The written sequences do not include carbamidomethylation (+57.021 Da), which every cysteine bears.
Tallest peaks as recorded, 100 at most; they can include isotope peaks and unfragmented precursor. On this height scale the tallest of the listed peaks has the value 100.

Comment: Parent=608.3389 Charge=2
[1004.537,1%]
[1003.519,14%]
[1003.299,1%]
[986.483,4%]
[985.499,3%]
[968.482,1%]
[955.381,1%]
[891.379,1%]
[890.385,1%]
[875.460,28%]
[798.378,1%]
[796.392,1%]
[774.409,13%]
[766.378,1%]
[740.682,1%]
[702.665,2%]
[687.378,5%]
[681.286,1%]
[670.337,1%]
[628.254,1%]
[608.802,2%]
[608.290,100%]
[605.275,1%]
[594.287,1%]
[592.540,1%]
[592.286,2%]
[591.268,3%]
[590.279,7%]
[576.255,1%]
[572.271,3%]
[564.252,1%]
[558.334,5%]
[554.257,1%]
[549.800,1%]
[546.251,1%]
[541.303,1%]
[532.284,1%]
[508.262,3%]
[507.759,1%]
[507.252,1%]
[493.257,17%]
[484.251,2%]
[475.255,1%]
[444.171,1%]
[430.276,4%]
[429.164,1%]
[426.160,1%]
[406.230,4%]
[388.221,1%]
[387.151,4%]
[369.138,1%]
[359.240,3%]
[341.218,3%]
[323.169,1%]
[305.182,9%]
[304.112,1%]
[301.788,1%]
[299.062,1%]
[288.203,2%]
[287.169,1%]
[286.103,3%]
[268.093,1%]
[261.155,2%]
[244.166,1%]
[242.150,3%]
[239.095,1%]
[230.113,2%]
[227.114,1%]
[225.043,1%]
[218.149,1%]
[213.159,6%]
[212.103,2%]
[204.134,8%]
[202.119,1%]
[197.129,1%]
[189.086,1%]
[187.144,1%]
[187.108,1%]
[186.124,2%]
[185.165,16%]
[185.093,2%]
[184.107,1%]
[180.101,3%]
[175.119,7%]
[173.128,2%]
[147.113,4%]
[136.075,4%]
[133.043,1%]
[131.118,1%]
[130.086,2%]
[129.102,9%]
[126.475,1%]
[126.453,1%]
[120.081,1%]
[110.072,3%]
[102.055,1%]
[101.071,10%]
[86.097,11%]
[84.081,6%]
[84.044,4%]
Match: VLQTSEQAAIR (confidence 99%)
Elemental formula: C51H90N16O18; Calculated monoisotopic mass: 1214.6619 Da; Error: +1.1 ppm; Explained intensity: 42%; Bonds covered: 9 of 10; Protein: Pre-mRNA-splicing factor cef-1 (SMACR_07056, A0A8S8ZFW7); Protein positions: 724-734; Residues whose order the peaks leave open: V1-L2
Ions assigned: 84.044: immonium E-H2O; 86.097: immonium L/I; 101.071: immonium Q; 102.055: immonium E; 175.119: y1; 185.165: a2; 189.086: TS internal; 202.119: QT-CO internal; 212.103: QT-H2O internal; 213.159: b2; 230.113: QT internal; 242.150: LQ internal; 288.203: y2; 341.218: b3; 359.240: y3; 430.276: y4; 493.257: y9-H2O^2+; 541.303: y5-NH3; 549.800: y10-H2O^2+; 558.334: y5; 687.378: y6; 774.409: y7; 875.460: y8; 985.499: y9-H2O; 986.483: y9-NH3; 1003.519: y9

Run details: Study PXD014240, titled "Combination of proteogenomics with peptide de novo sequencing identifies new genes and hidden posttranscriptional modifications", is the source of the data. Taxon: Sordaria macrospora. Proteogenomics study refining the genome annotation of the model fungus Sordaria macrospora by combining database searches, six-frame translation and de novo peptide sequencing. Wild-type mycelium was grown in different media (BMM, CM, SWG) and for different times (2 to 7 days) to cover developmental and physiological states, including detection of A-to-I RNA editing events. Sample conditions: strain: R19027 (wild type); genotype: wild type; genome: PRJNA391581; material: mycelium; time: 7 days; medium: BMM liquid medium; method: trypsin digestion, pH 8. Enzymatic digestion was performed using trypsin.